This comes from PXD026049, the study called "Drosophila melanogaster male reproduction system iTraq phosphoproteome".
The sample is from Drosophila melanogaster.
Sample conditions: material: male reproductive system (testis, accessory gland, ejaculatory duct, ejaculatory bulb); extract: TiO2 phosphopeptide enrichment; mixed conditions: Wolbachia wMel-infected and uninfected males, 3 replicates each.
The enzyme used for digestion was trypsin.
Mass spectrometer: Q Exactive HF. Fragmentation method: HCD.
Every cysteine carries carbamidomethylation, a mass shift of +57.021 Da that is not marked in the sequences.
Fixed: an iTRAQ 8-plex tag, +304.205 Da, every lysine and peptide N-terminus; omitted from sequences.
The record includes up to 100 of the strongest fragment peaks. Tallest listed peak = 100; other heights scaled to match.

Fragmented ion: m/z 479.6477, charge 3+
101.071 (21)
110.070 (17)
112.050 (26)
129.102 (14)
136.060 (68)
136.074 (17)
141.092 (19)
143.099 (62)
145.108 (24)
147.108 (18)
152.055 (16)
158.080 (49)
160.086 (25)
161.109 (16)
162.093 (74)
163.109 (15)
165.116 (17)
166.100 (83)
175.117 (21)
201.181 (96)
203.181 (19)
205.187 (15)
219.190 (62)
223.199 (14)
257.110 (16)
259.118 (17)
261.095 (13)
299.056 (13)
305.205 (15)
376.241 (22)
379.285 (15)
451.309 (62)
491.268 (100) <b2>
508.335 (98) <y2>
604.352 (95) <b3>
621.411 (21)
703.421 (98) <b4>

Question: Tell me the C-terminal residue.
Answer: K (lysine).

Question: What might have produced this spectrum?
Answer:
- ADLVILGK - 0.90

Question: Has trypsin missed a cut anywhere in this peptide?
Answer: No missed sites.

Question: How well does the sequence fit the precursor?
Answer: The theoretical value, m/z 479.6481, yields a relative error of -0.8 ppm.

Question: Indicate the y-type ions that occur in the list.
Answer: y2.